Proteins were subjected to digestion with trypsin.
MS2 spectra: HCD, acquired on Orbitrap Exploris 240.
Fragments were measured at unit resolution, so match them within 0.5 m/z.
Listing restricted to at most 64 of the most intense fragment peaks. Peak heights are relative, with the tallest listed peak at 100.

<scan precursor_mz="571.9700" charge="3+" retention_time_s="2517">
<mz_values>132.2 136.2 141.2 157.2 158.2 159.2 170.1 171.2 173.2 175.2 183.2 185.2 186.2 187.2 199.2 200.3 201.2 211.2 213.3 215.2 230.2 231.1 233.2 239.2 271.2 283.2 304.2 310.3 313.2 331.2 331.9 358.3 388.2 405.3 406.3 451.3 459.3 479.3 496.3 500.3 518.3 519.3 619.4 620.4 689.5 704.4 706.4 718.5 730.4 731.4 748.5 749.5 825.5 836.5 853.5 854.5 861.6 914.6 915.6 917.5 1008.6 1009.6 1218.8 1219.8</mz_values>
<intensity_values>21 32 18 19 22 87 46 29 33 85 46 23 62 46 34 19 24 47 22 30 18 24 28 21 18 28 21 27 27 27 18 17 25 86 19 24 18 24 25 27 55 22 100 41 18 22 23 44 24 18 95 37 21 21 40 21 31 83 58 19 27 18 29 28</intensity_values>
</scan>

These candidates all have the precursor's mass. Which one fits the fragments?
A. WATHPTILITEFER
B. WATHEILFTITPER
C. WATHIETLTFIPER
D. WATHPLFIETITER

D, i.e. WATHPLFIETITER. Matched b and y fragment ions: 5 for A, 7 for B, 6 for C and 13 for D.

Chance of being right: 0.99
Labelled peaks: y5 619.4, y6 748.5, immonium W 159.2, y3 405.3, y1 175.2, y4 518.3, y5 iso1 620.4, b7 853.5, y6 iso1 749.5, y7 861.6, y10 1218.8, y5++ 310.3, y4-H2O 500.3, y8 1008.6, a3 331.2, b4 496.3, y6-H2O 730.4, b6 706.4, y4 iso1 519.3, y1-NH3 158.2, b7 iso1 854.5, y2 304.2, y3 iso1 406.3, y1-H2O 157.2, y8 iso1 1009.6, a2 230.2